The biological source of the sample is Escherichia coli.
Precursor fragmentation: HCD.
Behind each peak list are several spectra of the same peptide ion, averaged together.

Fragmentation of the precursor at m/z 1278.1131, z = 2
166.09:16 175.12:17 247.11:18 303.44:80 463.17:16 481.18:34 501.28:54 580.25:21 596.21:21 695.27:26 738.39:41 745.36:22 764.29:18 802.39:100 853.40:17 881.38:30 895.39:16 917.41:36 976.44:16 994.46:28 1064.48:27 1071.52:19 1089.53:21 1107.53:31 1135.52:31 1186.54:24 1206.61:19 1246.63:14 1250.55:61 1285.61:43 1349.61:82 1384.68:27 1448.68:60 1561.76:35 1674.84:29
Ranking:
#1 VM(+15.99)SM(+15.99)VDSVLLVVDAFDGPM(+15.99)PQTR, probability 99%
Formula: C109H179N27O37S3
Monoisotopic mass: 2554.2117 Da
Explained intensity: 86%
Bonds covered: 16 of 22
Protein's organism: Escherichia coli
Residues whose order the peaks leave open: V1-M2, S3-M4, S7-V8, P18-M19, P20-T22
Ions assigned:
166.09 16 unassigned
175.12 17 y_1
247.11 18 b_2
303.44 80 unassigned
463.17 16 b_4-H2O
481.18 34 b_4
501.28 54 y_4
580.25 21 b_5
596.21 21 unassigned
695.27 26 b_6
738.39 41 y_7-CH4SO
745.36 22 y_6
764.29 18 b_7-H2O
802.39 100 y_7
853.40 17 unassigned
881.38 30 b_8
895.39 16 unassigned
917.41 36 y_8
976.44 16 b_9-H2O
994.46 28 b_9
1064.48 27 y_9
1071.52 19 y_10-CH4SO
1089.53 21 b_10-H2O
1107.53 31 b_10
1135.52 31 y_10
1186.54 24 y_11-CH4SO
1206.61 19 b_11
1246.63 14 unassigned
1250.55 61 y_11
1285.61 43 y_12-CH4SO
1349.61 82 y_12
1384.68 27 y_13-CH4SO
1448.68 60 y_13
1561.76 35 y_14
1674.84 29 y_15